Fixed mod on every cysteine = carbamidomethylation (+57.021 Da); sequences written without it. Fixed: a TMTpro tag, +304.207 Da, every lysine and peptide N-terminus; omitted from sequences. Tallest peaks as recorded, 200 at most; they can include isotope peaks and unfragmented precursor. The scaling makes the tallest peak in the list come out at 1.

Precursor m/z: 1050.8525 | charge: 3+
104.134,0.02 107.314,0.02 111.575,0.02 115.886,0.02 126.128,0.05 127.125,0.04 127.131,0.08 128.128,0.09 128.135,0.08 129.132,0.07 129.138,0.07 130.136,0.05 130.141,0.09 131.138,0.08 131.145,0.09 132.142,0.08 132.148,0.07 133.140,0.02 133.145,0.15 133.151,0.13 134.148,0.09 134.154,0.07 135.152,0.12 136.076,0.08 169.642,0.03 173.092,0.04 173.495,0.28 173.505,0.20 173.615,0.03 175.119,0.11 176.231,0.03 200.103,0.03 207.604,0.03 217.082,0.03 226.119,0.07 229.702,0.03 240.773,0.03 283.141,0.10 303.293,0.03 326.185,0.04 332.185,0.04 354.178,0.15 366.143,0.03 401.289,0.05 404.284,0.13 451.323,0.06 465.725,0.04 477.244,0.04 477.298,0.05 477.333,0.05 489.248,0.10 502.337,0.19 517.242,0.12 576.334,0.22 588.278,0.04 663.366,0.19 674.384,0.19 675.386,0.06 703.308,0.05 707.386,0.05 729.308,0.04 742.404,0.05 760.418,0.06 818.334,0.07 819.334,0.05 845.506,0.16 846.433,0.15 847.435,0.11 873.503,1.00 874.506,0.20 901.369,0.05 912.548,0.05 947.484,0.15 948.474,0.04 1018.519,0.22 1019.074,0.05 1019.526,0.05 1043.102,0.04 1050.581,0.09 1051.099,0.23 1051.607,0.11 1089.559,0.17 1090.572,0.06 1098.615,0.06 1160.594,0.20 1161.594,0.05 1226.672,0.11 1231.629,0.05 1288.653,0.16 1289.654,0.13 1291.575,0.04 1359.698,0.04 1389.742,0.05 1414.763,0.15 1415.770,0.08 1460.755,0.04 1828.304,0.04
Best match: VGDSPIPGAGAYADDTAGAAAATGDGDTLLR
Estimated confidence: 99%
Other contenders: nothing close
Modifications: only the fixed ones
Chemical formula: C127[13C]7H213N35[15N]2O50
Theoretical neutral mass: 3149.5438 Da
Backbone bonds with an ion: 20 of 30
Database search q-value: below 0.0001
Order not fixed by the main ion series: G2-D3, P7-A9, G10-A11, A13-T16, G24-D25, G26-D27
Labelled peaks: y1 (175.12), y3 (401.29), y4 (502.34), y6 (674.38), y8 (846.43), y9 (947.48), y10 (1018.52), y11 (1089.56), y12 (1160.59), y13 (1231.63), y14 (1288.65), y15 (1359.70), b1 (404.28), b3 (576.33), b4 (663.37), b5 (760.42), b6 (873.50), b9 (1098.62), b11 (1226.67), b12 (1389.74), b5-H2O (742.40), a6 (845.51), int(TA) (173.09), int(AGA) (200.10), int(DT) (217.08), int(PGA) (226.12), int(PGAG) (283.14), int(PGAGA) (354.18), int(PGAGAY) (517.24), imm Y (136.08), reporter (126.13), reporter (127.13), reporter (127.13), reporter (128.13), reporter (128.14), reporter (129.13), reporter (129.14), reporter (130.14), reporter (130.14), reporter (131.14), reporter (131.15), reporter (132.14), reporter (132.15), reporter (133.14), reporter (133.15), reporter (133.15), reporter (134.15), reporter (134.15), reporter (135.15), y6 13C (675.39), y8 13C (847.44), b6 13C (874.51), y10 13C (1019.53), y11 13C (1090.57), y12 13C (1161.59), y14 13C (1289.65)

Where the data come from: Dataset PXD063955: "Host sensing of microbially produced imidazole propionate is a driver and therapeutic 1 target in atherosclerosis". Sample: Mus musculus. Cells lysed in 2% SDS/TCEP buffer with protease and phosphatase inhibitors, boiled, clarified; protein digested and analysed by LC-MS/MS on an Orbitrap Fusion, likely isobaric-labelled multiplexes with peptide fractions. Peptides were generated by digestion with trypsin. The mass spectrometer used was Orbitrap Fusion, with HCD as the fragmentation method.